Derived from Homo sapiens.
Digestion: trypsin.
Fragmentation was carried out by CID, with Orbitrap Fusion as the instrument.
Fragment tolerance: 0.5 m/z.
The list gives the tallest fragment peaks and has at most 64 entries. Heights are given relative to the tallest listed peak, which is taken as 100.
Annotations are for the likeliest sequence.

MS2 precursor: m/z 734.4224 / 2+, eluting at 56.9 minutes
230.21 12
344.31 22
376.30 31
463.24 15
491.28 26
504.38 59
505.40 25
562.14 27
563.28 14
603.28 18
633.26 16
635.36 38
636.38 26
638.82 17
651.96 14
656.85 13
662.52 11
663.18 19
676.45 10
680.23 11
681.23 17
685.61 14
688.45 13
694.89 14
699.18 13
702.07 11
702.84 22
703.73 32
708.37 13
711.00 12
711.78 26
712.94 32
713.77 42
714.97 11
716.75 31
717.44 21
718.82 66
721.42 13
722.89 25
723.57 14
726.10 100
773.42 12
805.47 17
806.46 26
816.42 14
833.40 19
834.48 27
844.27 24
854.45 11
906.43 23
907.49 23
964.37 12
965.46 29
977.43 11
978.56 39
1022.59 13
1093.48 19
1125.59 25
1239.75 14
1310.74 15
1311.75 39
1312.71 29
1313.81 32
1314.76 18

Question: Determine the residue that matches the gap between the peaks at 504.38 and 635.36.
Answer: Observed 130.98, residue mass 131.04, matched to methionine (M).

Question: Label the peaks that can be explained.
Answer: y1+ +K(tmt) 376.30, y3+ +GA 504.38, y4+ +M 635.36, y5+ +K(ac) 805.47, y6+ +T 906.43, y7+ +A 977.43, b1+ +(tmt)-N 344.31, b2+ +F 491.28, b5+ +ATK(ac) 833.40, b6+ +M 964.37, b5-NH3+ 816.42, a2+ 463.24, y3+ isotope 505.40

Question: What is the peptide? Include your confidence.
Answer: (tmt)-NFATK(ac)MGAK(tmt) (very strong, 99%)

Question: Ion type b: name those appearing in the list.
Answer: b1, b2, b5 and b6.

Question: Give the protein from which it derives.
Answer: ATP-dependent 6-phosphofructokinase, muscle type (PFKM, P08237), residues 674 to 682.

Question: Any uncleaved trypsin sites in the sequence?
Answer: Count: 0.

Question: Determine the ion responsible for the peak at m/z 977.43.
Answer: What appears at m/z 977.43 is y7+, namely the last 7 residues (ATKMGAK), charge 1+.